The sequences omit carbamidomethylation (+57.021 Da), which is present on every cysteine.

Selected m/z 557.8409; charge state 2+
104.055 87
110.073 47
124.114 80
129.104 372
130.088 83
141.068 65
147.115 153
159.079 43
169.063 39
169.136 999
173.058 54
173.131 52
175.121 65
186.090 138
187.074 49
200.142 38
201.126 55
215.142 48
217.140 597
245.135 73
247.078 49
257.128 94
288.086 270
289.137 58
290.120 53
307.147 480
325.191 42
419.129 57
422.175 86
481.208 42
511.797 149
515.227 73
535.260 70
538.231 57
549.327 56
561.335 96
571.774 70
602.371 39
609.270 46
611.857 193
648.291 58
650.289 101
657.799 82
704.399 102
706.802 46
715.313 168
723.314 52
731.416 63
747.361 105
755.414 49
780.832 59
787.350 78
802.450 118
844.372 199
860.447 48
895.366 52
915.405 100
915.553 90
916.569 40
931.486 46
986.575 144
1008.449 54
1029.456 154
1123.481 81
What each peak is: 175.121 y1, 200.142 b2, 549.327 parent-NH3++, 602.371 y5, 731.416 y6, 802.450 y7, 986.575 y9
Best match: KALAENLSLR
P(correct): 90%
PTMs: none | Elemental formula: C48H87N15O15 | Monoisotopic mass: 1113.6506 Da | Intensity explained: 7% | Cleavages seen: 6 of 9 | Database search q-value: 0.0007 | Measured neutral mass: 1113.667 Da | Stretches of unproven order: N6-L9

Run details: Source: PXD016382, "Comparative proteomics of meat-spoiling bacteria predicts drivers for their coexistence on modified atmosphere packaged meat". For digestion, trypsin was used. Tandem mass spectra were obtained on Q Exactive HF-X by means of HCD fragmentation.